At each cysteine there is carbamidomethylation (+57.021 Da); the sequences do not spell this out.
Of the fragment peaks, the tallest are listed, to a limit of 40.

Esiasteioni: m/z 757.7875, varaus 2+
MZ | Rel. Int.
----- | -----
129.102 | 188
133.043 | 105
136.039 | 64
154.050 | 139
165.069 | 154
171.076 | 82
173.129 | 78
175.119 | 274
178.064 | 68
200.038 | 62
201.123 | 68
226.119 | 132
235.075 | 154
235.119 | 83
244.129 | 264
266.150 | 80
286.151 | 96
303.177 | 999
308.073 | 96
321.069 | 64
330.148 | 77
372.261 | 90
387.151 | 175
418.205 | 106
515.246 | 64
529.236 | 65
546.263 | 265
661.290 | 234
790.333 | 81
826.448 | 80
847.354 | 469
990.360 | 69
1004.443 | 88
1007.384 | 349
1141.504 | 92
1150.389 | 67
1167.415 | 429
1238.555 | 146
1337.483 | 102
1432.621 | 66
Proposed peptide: ISM[+15.9949]CCGEDQDQR, almost certain
Molecular formula: C55H91N19O25S3
Precursor mass error: +0.6 ppm
Intensity explained: 67%
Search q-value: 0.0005
Source protein: LOW QUALITY PROTEIN: rootletin-like (LOC118265867, A0A9R0CZM8)
Location: 220-231
Species: Spodoptera frugiperda
Residues whose order the peaks leave open: I1-S2
Fragment annotation:
- immonium C(cam), 133.043
- a2, 173.129
- y1, 175.119
- b2, 201.123
- internal SM[+15.9949], 235.075
- y2-NH3, 286.151
- y2, 303.177
- internal M[+15.9949]C, 308.073
- internal CC, 321.069
- b3-H2O, 330.148
- y3, 418.205
- y4-NH3, 529.236
- y4, 546.263
- y5, 661.290
- y6, 790.333
- y7, 847.354
- y8-NH3, 990.360
- y8, 1007.384
- y9-NH3, 1150.389
- y9, 1167.415
- y11-CH4SO, 1337.483

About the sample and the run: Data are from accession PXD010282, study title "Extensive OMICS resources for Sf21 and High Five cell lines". Species in the dataset: Spodoptera frugiperda and Trichoplusia ni. The protease used was trypsin. These are deconvoluted peaks, so an ion of higher charge, the precursor included, can appear at its 1+ m/z.